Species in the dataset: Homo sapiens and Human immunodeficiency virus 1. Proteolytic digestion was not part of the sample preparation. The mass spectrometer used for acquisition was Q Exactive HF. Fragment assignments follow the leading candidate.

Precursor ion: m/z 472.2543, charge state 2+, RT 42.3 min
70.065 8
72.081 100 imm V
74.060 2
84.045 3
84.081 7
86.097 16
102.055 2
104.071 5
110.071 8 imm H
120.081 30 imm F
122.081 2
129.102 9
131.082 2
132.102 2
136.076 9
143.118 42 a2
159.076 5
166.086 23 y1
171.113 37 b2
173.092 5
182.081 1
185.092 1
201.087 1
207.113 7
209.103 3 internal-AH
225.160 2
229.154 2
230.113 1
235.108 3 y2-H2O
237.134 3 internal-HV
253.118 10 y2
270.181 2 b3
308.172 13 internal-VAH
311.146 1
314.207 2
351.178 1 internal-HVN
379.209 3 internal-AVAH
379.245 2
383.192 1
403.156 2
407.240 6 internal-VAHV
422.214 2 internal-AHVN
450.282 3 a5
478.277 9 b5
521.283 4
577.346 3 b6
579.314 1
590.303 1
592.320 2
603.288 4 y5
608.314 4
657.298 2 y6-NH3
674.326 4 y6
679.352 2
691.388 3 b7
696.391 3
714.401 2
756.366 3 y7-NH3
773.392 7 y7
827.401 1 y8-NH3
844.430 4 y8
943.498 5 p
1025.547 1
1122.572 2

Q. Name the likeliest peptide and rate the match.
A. VAVAHVNSF (confidence 99%)

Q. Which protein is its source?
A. RNA polymerase II-associated protein 1 (RPAP1, Q9BWH6, Homo sapiens), residues 1307 to 1315.

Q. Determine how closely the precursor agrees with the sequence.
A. The m/z calculates to 472.2534, so the error is +1.8 ppm.